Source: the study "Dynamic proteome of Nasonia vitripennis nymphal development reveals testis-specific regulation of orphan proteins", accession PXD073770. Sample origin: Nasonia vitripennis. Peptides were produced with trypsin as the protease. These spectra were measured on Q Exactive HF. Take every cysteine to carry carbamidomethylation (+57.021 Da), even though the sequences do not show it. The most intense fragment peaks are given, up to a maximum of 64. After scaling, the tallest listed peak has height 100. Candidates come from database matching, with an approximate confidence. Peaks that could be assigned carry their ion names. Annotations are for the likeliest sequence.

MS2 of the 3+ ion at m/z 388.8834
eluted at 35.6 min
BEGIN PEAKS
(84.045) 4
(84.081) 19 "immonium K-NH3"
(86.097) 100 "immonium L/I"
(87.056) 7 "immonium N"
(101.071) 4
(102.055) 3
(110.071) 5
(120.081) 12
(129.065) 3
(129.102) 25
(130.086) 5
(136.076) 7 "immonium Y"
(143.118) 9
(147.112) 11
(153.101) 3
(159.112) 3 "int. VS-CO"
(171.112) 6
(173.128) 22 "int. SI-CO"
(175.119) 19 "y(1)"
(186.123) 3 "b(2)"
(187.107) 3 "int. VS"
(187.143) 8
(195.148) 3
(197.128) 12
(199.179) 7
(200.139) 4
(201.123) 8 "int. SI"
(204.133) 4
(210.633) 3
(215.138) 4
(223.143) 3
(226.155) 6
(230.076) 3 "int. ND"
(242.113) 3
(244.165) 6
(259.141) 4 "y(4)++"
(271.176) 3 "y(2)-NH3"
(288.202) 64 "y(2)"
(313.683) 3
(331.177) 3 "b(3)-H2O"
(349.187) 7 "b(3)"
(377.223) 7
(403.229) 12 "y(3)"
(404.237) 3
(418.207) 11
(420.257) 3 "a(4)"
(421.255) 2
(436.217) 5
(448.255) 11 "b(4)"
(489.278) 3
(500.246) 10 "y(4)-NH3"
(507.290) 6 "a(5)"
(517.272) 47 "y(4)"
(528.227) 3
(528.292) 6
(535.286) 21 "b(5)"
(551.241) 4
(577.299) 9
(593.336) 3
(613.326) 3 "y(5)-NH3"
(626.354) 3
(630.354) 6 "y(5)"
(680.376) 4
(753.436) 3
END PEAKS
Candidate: KGYVSINDIR (prob. 0.99)
Modified residues: none; Share of listed intensity explained: 64%; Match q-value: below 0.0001; Taxon: Nasonia vitripennis; Observed mass: 1163.628 Da; Order taken from the database: K1-G2